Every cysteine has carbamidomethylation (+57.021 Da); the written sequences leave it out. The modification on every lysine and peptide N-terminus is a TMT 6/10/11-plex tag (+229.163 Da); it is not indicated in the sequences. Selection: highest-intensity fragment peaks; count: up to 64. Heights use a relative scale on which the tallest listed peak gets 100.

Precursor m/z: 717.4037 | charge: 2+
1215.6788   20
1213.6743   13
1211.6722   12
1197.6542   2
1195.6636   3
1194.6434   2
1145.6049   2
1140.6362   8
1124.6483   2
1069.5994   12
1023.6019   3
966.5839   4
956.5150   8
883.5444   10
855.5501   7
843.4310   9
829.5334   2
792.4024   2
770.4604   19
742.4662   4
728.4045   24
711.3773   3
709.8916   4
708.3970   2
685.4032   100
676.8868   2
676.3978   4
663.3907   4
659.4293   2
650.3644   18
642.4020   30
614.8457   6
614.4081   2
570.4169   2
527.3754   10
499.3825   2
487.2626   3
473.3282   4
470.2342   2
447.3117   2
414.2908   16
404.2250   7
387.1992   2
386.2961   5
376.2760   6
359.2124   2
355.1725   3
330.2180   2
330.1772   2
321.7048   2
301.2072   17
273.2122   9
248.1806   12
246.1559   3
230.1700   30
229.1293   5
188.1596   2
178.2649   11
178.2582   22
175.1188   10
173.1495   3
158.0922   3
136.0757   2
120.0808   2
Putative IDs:
1. ALLDQLM[Oxidation]GTAR (0.99)
Elemental formula: C58[13C]4H109N16[15N]O19S
Precursor error: +1.2 ppm
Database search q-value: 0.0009
Fragment annotation:
1215.6788   20 (?)
1213.6743   13 (?)
1211.6722   12 (?)
1197.6542   2 (?)
1195.6636   3 (?)
1194.6434   2 (?)
1145.6049   2 (?)
1140.6362   8 (?)
1124.6483   2 (b9-64)
1069.5994   12 (b8-18)
1023.6019   3 (b8-64)
966.5839   4 (b7-64)
956.5150   8 (y9-64)
883.5444   10 (b6)
855.5501   7 (a6)
843.4310   9 (y8-64)
829.5334   2 (?)
792.4024   2 (y7)
770.4604   19 (b5)
742.4662   4 (a5)
728.4045   24 (y7-64)
711.3773   3 (?)
709.8916   4 (?)
708.3970   2 (precursor-18^2+)
685.4032   100 (precursor-64^2+)
676.8868   2 (?)
676.3978   4 (?)
663.3907   4 (?)
659.4293   2 (?)
650.3644   18 (?)
642.4020   30 (b4)
614.8457   6 (?)
614.4081   2 (a4)
570.4169   2 (?)
527.3754   10 (b3)
499.3825   2 (a3)
487.2626   3 (y5-64)
473.3282   4 (?)
470.2342   2 (?)
447.3117   2 (?)
414.2908   16 (b2)
404.2250   7 (y4)
387.1992   2 (y4-17)
386.2961   5 (a2)
376.2760   6 (?)
359.2124   2 (?)
355.1725   3 (?)
330.2180   2 (?)
330.1772   2 (y3-17)
321.7048   2 (?)
301.2072   17 (b1)
273.2122   9 (a1)
248.1806   12 (?)
246.1559   3 (y2)
230.1700   30 (whole tag)
229.1293   5 (y2-17)
188.1596   2 (?)
178.2649   11 (?)
178.2582   22 (?)
175.1188   10 (y1)
173.1495   3 (?)
158.0922   3 (y1-17)
136.0757   2 (?)
120.0808   2 (?)

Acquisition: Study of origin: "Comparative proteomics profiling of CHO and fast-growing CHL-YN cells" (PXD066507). The sample was taken from Cricetulus griseus. Sample details: tmt channels: CHO-K1-IgG cells, CHL-YN-IgG cells, lung tissue (triplicates); fraction: 23. The peptides come from proteins digested with trypsin. Peptides were fragmented with HCD and the spectra were recorded on Orbitrap Fusion Lumos.